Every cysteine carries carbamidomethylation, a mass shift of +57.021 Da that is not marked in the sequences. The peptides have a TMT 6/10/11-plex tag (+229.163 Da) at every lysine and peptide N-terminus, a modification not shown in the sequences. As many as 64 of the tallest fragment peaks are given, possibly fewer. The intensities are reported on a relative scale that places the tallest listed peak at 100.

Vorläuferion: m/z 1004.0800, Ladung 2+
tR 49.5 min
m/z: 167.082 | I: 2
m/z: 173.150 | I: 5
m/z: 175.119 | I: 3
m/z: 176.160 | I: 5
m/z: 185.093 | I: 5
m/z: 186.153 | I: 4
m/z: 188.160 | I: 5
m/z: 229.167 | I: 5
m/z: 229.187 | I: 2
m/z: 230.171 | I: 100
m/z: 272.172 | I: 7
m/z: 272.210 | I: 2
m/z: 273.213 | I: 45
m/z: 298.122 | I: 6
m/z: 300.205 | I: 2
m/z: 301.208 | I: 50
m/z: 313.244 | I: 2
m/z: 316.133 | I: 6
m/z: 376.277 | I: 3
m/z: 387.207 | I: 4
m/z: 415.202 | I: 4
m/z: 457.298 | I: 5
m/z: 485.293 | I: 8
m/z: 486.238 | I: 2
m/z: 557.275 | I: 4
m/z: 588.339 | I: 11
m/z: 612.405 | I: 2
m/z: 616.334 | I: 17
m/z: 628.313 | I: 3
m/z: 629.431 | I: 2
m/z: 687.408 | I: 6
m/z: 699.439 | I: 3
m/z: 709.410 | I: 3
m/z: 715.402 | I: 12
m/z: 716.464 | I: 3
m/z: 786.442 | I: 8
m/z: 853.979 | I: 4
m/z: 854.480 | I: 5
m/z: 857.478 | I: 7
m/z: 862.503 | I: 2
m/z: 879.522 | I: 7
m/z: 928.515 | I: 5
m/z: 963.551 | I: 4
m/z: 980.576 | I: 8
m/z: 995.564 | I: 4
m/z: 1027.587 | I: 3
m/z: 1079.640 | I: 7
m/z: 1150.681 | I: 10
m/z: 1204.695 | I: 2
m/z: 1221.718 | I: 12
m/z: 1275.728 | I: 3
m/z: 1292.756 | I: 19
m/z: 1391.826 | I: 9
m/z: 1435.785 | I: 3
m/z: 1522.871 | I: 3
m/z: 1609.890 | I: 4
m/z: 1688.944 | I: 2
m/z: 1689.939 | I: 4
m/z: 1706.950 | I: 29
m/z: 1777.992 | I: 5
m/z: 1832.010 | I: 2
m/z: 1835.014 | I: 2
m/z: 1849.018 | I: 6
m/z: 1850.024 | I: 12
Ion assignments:
167.082,internal PS-H2O
175.119,y1
185.093,internal PS
230.171,cleaved tag
272.172,y2
273.213,a1
298.122,internal PSM-H2O
301.208,b1
316.133,internal PSM
415.202,internal PSMV
457.298,a3
485.293,b3
486.238,internal PSMVA
557.275,internal PSMVAA
588.339,a4
612.405,y3-NH3
616.334,b4
629.431,y3
687.408,y11-H2O^2
699.439,y4-NH3
709.410,internal TYSK
715.402,b5
716.464,y4
786.442,b6
853.979,y14^2
854.480,y14^2 isotope
857.478,b7
862.503,y5-NH3
879.522,y5
928.515,b8
963.551,y6-NH3
980.576,y6
995.564,prec-NH3^2
1027.587,b9
1079.640,y7
1150.681,y8
1204.695,y9-NH3
1221.718,y9
1275.728,y10-NH3
1292.756,y10
1391.826,y11
1522.871,y12
1609.890,y13
1688.944,y14-H2O
1689.939,y14-H2O isotope
1706.950,y14
Candidates:
  APSMVAAAVTYSKPR (0.99)
Modified residues: only the fixed ones
Chemical formula: C84[13C]8H153N21[15N]2O24S
Calculated mass: 2006.1389 Da
Precursor error: +3.3 ppm
Share of listed intensity explained: 86%
Backbone bonds with an ion: 14 of 14
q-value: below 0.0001
From protein: ATP synthase F(0) complex subunit g, mitochondrial (Atp5mg, Q9CPQ8)
Position in protein: 12-26
Organism: Mus musculus
Order not shown by the fragments: none

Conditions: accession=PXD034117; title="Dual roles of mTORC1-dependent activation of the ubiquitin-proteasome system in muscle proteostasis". The sample was obtained from Mus musculus. Sample conditions: material: skeletal muscle. Proteins were proteolysed with trypsin. For these measurements the instrument was Q Exactive HF.